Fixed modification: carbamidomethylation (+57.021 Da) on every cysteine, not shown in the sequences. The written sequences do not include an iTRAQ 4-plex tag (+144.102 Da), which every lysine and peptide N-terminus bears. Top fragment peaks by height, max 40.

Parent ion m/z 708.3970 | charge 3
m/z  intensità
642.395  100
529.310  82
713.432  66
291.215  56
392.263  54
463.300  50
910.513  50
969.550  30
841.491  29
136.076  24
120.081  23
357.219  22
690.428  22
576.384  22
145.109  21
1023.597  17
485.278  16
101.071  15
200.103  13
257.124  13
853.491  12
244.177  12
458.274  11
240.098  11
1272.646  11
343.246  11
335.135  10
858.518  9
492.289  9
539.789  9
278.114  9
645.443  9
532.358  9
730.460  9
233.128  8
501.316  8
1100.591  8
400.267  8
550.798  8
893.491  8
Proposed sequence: VVGELAQQMIGYNLATK - confident
PTMs: only the fixed ones; Molecular formula: C89[13C]6H159N23[15N]2O27S; Precursor mass error: -0.4 ppm; Share of listed intensity explained: 82%; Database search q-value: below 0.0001; Protein: Succinate--CoA ligase [GDP-forming] subunit beta, mitochondrial (Suclg2, Q9Z2I8); Protein positions: 113-129
Peak identities:
imm. Q 101.071
imm. Y 136.076
intact tag 145.109
internal AQ 200.103
b1 244.177
internal QQ 257.124
internal YN 278.114
y1 291.215
internal GYN 335.135
b2 343.246
y2 392.263
b3 400.267
y3 463.300
a4 501.316
b4 529.310
y4 576.384
b5 642.395
y5 690.428
b6 713.432
b7 841.491
y6 853.491
y7-NH3 893.491
y7 910.513
b8 969.550
y8 1023.597
b9 1100.591

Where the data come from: The material is from Mus musculus. Sample details: material: sperm; itraq mix: Cmtm4 knockout and wild type. Digestion: trypsin. Spectrometer: Q Exactive.